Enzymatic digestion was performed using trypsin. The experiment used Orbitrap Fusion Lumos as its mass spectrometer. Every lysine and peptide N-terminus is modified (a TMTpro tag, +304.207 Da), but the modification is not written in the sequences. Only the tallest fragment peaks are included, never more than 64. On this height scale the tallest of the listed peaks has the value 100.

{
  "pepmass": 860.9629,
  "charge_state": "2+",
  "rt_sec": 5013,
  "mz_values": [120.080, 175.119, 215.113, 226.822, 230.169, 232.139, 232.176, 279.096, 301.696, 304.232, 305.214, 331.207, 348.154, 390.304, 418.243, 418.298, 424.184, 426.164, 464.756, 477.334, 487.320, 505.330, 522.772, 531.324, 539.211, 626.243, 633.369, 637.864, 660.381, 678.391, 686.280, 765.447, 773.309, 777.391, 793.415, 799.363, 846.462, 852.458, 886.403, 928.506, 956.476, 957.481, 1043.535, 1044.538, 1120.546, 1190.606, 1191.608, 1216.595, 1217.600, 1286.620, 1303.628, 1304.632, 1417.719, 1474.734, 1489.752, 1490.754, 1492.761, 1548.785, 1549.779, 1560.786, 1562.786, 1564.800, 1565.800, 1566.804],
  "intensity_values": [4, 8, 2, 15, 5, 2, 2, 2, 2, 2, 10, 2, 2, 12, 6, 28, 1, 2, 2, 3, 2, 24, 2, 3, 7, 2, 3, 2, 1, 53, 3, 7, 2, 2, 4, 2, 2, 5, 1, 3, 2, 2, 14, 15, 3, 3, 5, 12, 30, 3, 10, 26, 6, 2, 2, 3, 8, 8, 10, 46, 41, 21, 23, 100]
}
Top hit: LSPYYDFISVGR [very high, 99%]
PTMs: only the fixed ones
Molecular formula: C75[13C]7H122N16[15N]2O22
Calculated mass: 1719.9157 Da
Precursor error: -2.6 ppm
Share of listed intensity explained: 40%
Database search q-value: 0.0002
Measured neutral mass: 1719.911 Da
Residues the ladder does not order: P3-Y4
Ions assigned:
| m/z | ion |
|---|---|
| 175.119 | y(1)+ |
| 232.139 | y(2)+ |
| 331.207 | y(3)+ |
| 418.243 | y(4)+ |
| 531.324 | y(5)+ |
| 678.391 | y(6)+ |
| 793.415 | y(7)+ |
| 956.476 | y(8)+ |
| 1216.595 | y(10)+ |
| 1303.628 | y(11)+ |
| 418.298 | b(1)+ |
| 505.330 | b(2)+ |
| 765.447 | b(4)+ |
| 928.506 | b(5)+ |
| 1043.535 | b(6)+ |
| 1190.606 | b(7)+ |
| 215.113 | y(2)-NH3+ |
| 660.381 | y(6)-H2O+ |
| 487.320 | b(2)-H2O+ |
| 390.304 | a(1)+ |
| 477.334 | a(2)+ |
| 852.458 | precursor-NH3++ |
| 348.154 | SPY internal |
| 424.184 | PYY internal |
| 426.164 | YDF internal |
| 539.211 | PYYD internal |
| 686.280 | PYYDF internal |
| 799.363 | PYYDFI internal |
| 120.080 | Imm-F |
| 305.214 | tag ion |
| 957.481 | y(8)+ isotope |
| 1044.538 | b(6)+ isotope |